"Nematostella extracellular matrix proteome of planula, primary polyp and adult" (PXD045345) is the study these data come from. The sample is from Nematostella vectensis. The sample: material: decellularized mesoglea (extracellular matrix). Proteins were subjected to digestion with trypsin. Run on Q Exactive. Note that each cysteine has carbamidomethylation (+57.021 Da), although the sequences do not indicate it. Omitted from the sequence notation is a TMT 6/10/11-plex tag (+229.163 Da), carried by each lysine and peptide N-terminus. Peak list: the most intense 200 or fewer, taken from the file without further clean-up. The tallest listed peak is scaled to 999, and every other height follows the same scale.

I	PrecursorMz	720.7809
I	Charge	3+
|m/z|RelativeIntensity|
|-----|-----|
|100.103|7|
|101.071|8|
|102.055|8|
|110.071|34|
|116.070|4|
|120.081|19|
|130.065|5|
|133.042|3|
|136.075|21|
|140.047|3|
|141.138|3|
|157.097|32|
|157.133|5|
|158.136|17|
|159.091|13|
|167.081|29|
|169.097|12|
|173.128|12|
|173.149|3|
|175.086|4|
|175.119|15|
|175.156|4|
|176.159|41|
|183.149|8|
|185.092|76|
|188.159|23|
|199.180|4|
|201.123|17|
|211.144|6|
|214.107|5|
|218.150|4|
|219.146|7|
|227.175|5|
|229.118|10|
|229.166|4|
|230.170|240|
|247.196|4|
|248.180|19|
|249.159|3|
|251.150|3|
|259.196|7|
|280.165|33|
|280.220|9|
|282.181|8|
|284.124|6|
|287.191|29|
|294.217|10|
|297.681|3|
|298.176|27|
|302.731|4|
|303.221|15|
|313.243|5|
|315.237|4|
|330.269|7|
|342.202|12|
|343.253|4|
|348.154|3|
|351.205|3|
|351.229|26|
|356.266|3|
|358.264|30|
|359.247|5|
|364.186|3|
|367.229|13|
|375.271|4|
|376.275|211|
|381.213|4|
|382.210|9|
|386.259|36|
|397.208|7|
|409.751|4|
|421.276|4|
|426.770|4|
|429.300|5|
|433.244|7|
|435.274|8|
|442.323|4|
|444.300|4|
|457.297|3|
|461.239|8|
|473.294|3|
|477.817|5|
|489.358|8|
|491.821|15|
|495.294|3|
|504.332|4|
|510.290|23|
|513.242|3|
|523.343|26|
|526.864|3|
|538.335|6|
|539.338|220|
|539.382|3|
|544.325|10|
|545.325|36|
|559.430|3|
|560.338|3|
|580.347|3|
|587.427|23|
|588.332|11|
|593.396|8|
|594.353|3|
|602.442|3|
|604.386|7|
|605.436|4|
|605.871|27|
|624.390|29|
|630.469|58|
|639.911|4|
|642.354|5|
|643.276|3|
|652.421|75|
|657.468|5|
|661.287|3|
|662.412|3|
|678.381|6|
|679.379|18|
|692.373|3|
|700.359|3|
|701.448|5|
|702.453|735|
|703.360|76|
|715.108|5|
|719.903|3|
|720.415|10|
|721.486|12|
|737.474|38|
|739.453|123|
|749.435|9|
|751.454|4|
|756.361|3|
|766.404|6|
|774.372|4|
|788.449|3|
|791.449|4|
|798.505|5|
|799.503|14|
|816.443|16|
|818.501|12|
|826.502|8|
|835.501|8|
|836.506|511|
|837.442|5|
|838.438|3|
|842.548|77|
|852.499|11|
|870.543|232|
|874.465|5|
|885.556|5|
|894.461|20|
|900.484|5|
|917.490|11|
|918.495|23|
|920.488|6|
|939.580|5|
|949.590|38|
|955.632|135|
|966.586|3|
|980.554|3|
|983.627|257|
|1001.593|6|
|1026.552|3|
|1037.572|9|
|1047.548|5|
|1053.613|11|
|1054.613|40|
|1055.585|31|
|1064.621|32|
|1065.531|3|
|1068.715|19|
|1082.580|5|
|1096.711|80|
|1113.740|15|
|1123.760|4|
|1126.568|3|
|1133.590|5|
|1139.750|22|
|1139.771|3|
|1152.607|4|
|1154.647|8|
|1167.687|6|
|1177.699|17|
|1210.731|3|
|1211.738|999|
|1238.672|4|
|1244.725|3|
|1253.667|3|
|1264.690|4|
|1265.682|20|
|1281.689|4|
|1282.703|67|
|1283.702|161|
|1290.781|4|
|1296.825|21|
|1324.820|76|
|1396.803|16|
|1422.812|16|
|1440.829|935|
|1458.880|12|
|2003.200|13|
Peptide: KDPAIIDIPSIYK
Confidence: very high
Modified residues: only the fixed ones
Monoisotopic mass: 2159.3174 Da
Precursor mass error: +1.6 ppm
Share of listed intensity explained: 64%
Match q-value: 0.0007
Protein match: Large ribosomal subunit protein bL19m (NEMVEDRAFT_v1g244456, A7SD84)
Location: 65-77
Measured neutral mass: 2159.321 Da
Ions assigned:
m/z 1211.74: b7
m/z 702.45: b2
m/z 836.51: y5
m/z 983.63: b5
m/z 230.17: intact tag
m/z 870.54: b4
m/z 539.34: y2
m/z 376.28: y1
m/z 955.63: a5
m/z 739.45: y4
m/z 1096.71: b6
m/z 842.55: a4
m/z 185.09: internal PS
m/z 1324.82: b8
m/z 652.42: y3
m/z 949.59: y6
m/z 280.17: internal IPS-H2O
m/z 1064.62: y7
m/z 157.10: internal PS-CO
m/z 358.26: y1-H2O
m/z 167.08: internal PS-H2O
m/z 298.18: internal IPS
m/z 510.29: internal PAIID
m/z 587.43: b1
m/z 136.08: imm Y
m/z 1296.83: a8
m/z 1068.72: a6
m/z 1177.70: y8
m/z 201.12: internal SI
m/z 799.50: b3
m/z 818.50: y5-H2O
m/z 1458.88: y11
m/z 169.10: internal PA
m/z 173.13: internal SI-CO
m/z 342.20: internal IID
m/z 294.22: b1 2+
m/z 229.12: internal ID
m/z 282.18: internal PAI
m/z 183.15: internal IP-CO
m/z 461.24: internal PSIY
m/z 397.21: internal DPAI
m/z 211.14: internal IP
m/z 284.12: internal DPA
m/z 715.11: parent-NH3 3+
m/z 227.18: internal II
m/z 359.25: y1-NH3
m/z 426.77: b4-H2O 2+
m/z 1290.78: y9
m/z 199.18: internal II-CO
m/z 409.75: y5-H2O 2+
m/z 559.43: a1
m/z 580.35: y8-H2O 2+
m/z 364.19: internal SIY